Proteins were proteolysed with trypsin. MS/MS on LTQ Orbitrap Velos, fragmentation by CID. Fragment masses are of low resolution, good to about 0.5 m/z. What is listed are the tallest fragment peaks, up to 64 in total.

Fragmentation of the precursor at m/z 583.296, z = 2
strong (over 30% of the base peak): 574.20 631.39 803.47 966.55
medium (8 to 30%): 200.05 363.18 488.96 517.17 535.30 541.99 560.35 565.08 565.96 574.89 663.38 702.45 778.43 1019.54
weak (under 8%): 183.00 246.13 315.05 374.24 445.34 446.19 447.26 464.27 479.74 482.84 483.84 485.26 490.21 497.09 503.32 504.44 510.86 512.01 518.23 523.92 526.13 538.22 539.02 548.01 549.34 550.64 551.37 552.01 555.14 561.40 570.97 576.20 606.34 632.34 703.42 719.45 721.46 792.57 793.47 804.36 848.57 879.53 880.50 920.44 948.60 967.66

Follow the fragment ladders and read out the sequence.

The precursor at m/z 583.296 with charge 2+ has a neutral mass of 1164.577 Da.

y series | from C-terminus | start H2O + H+ (19.018):
y2 246.13: +227.11 = possibly A + R, or K/Q + V, or L/I + N (order not shown)
y3 374.24: +128.11 = K/Q
y4 445.34: +71.10 = A
y5 560.35: +115.01 = D
y6 631.39: +71.04 = A
y7 702.45: +71.06 = A
y8 803.47: +101.02 = T
y9 966.55: +163.08 = Y
Subtracting the last y ion from MH+: 199.03 = possibly A + K/Q (order not shown)

b series read N-terminus first; origin at a proton (1.007):
b2 200.05: +199.04 = possibly A + K/Q (order not shown)
b3 363.18: +163.13 = Y
b4 464.27: +101.09 = T
b5 535.30: +71.03 = A
b6 606.34: +71.04 = A
b7 721.46: +115.12 = D
b9 920.44: +198.98 = possibly A + K/Q (order not shown)
b10 1019.54: +99.10 = V
Last b ion to MH+ minus water: 128.03 = K/Q

From these steps alone: [199.04 Da]YTAADA(K/Q)V(K/Q).

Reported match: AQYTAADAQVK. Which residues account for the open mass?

Gap 199.04 -> AQ (199.096)
Calculated mass 1164.578 Da; observed 1164.577 Da.

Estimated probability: 99%
Peak identities:
y2	246.13
y3	374.24
y4	445.34
y5	560.35
y6	631.39
y7	702.45
y8	803.47
y9	966.55
b2	200.05
b3	363.18
b4	464.27
b5	535.30
b6	606.34
b7	721.46
b9	920.44
b10	1019.54
y9-H2O	948.60
b5-H2O	517.17
precursor-H2O 2+	574.20
y5 isotope	561.40
y6 isotope	632.34
y8 isotope	804.36
y9 isotope	967.66